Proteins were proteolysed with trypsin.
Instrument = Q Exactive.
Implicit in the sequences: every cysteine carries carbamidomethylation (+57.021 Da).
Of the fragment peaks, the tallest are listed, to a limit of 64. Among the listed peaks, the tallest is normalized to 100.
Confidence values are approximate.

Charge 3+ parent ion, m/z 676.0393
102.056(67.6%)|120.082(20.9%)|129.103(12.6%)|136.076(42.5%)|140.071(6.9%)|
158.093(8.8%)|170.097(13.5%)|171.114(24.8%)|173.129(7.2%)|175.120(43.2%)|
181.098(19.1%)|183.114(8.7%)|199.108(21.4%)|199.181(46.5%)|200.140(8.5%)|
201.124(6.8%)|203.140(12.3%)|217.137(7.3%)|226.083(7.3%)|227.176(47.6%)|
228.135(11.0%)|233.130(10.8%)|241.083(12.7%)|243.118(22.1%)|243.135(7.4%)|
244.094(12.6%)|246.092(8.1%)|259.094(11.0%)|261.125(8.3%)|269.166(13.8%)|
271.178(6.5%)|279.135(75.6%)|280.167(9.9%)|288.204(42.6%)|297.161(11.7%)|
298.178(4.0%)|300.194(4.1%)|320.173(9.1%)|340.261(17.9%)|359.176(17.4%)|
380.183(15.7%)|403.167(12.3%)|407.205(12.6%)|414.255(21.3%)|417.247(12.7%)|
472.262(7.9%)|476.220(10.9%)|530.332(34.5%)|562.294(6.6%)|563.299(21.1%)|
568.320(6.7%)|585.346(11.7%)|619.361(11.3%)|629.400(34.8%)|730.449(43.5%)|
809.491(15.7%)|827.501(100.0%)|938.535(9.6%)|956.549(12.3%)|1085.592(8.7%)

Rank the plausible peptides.
ILLMNLNEEEPTVLELR - 99%

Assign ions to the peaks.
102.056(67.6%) [imm E]|120.082(20.9%) [?]|129.103(12.6%) [?]|136.076(42.5%) [?]|140.071(6.9%) [?]|
158.093(8.8%) [y1-NH3+]|170.097(13.5%) [?]|171.114(24.8%) [internal PT-CO]|173.129(7.2%) [internal TV-CO]|175.120(43.2%) [y1+]|
181.098(19.1%) [internal PT-H2O]|183.114(8.7%) [internal TV-H2O]|199.108(21.4%) [internal PT]|199.181(46.5%) [a2+]|200.140(8.5%) [internal NL-CO]|
201.124(6.8%) [internal TV]|203.140(12.3%) [?]|217.137(7.3%) [?]|226.083(7.3%) [internal NE-H2O]|227.176(47.6%) [b2+]|
228.135(11.0%) [internal NL]|233.130(10.8%) [?]|241.083(12.7%) [internal EE-H2O]|243.118(22.1%) [?]|243.135(7.4%) [internal LE]|
244.094(12.6%) [internal NE]|246.092(8.1%) [internal MN]|259.094(11.0%) [internal EE]|261.125(8.3%) [?]|269.166(13.8%) [?]|
271.178(6.5%) [y2-NH3+]|279.135(75.6%) [?]|280.167(9.9%) [internal PTV-H2O]|288.204(42.6%) [y2+]|297.161(11.7%) [?]|
298.178(4.0%) [internal PTV]|300.194(4.1%) [?]|320.173(9.1%) [?]|340.261(17.9%) [b3+]|359.176(17.4%) [internal LMN]|
380.183(15.7%) [?]|403.167(12.3%) [?]|407.205(12.6%) [?]|414.255(21.3%) [y7++]|417.247(12.7%) [y3+]|
472.262(7.9%) [internal LLMN]|476.220(10.9%) [?]|530.332(34.5%) [y4+]|562.294(6.6%) [?]|563.299(21.1%) [?]|
568.320(6.7%) [b5-NH3+]|585.346(11.7%) [b5+]|619.361(11.3%) [?]|629.400(34.8%) [y5+]|730.449(43.5%) [y6+]|
809.491(15.7%) [y7-H2O+]|827.501(100.0%) [y7+]|938.535(9.6%) [y8-H2O+]|956.549(12.3%) [y8+]|1085.592(8.7%) [y9+]

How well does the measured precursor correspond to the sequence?
The m/z should be 676.0345 in theory, so the error is +7.1 ppm.

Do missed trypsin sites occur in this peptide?
No.

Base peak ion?
You are looking at y7+ at m/z 827.501, which corresponds to the last 7 residues (PTVLELR), charge 1+.

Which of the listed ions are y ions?
y1, y2, y3, y4, y5, y6, y7, y8 and y9.